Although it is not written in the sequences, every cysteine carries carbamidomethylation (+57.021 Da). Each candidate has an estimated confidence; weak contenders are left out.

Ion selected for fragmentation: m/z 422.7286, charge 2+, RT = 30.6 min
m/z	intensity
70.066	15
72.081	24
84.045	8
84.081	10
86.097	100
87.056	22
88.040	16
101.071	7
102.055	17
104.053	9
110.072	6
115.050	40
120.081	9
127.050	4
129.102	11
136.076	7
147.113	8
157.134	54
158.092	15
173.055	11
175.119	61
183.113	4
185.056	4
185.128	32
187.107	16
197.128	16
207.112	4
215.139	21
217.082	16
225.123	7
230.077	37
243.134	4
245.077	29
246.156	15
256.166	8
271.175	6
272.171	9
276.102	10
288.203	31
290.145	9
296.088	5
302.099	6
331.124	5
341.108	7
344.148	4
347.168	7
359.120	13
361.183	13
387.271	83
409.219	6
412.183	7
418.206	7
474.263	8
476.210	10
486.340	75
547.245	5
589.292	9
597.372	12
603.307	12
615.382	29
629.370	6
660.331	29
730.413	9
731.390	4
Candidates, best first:
1. LALEGDAR - 98%
Mods: none
Chemical formula: C35H61N11O13
Theoretical neutral mass: 843.4450 Da
Cleavages seen: 6 of 7
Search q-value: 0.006
Order taken from the database: L1-A2
Peak annotations:
175.12,y1 +R
246.16,y2 +A
361.18,y3 +D
418.21,y4 +G
547.25,y5 +E
660.33,y6 +L
185.13,b2 +LA
158.09,y1-NH3
157.13,a2
302.10,int EGD
84.05,imm(E-H2O)
86.10,imm(L/I)
88.04,imm(D)
102.06,imm(E)

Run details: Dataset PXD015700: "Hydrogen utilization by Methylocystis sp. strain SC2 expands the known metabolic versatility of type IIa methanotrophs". The sample material stems from Methylocystis hydrogenophila. Conditions of this sample: strain: SC2; material: cells. The sample was digested using trypsin. The experiment used Q Exactive as its mass spectrometer.